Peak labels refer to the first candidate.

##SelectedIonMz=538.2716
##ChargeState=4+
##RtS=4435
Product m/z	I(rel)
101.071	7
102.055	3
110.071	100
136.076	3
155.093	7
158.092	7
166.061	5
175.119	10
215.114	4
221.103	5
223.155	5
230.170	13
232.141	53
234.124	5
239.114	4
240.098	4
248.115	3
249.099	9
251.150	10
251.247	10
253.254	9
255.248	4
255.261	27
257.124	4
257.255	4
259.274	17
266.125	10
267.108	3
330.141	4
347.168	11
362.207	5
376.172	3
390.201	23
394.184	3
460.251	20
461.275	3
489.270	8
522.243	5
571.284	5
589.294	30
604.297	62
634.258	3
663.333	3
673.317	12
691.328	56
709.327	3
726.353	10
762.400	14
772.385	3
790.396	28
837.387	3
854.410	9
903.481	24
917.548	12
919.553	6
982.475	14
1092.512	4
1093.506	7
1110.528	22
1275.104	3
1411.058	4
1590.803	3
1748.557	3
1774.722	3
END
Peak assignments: y1 +R at 175.119, y2 +G at 232.141, y3 +D at 347.168, y4 +I at 460.251, y5 +E at 589.294, y6 +H at 726.353, y7 +Q at 854.410, y8 +Q at 982.475, y9 +Q at 1110.528, b1 +(+229.16)-C(+57.02) at 390.201, b2 +V at 489.270, b3 +D at 604.297, b4 +S at 691.328, b5 +V at 790.396, b6 +L at 903.481, y1-NH3 at 158.092, y2-NH3 at 215.114, y3-NH3 at 330.141, y5-H2O at 571.284, y6-NH3 at 709.327, y7-NH3 at 837.387, y9-H2O at 1092.512, y9-NH3 at 1093.506, b4-H2O at 673.317, b5-H2O at 772.385, a1 at 362.207, a2 at 461.275, a4 at 663.333, a5 at 762.400, int. LH-CO at 223.155, int. HE-CO at 239.114, int. HE-H2O at 249.099, int. LH at 251.150, int. QQ at 257.124, int. HQ at 266.125, int. HE at 267.108, int. HQQ at 394.184, int. HQQQ at 522.243, immonium Q at 101.071, immonium E at 102.055, immonium H at 110.071, intact tag at 230.170
Sequence: (+229.16)-C(+57.02)VDSVLHQQQHEIDGR (99%)
Molecular formula: C86[13C]4H145N28[15N]O30S
Share of listed intensity explained: 81%
Cleavages seen: 15 of 15
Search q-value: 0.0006
Source protein: RNA-binding protein Musashi (MGAL_10B071074, A0A8B6E2E1)
Taxon: Mytilus galloprovincialis
Precursor neutral mass: 2149.057 Da
Order not shown by the fragments: none

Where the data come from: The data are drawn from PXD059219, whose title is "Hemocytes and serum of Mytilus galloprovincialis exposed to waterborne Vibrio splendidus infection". The specimen is from Mytilus galloprovincialis. Experimental condition: run type: fraction series; material: hemocytes; tmt mix: 5 control and 5 Vibrio splendidus infected pools; fraction: high pH fraction 5. The digest was prepared with trypsin. Mass spectrometer used: LTQ Orbitrap Elite.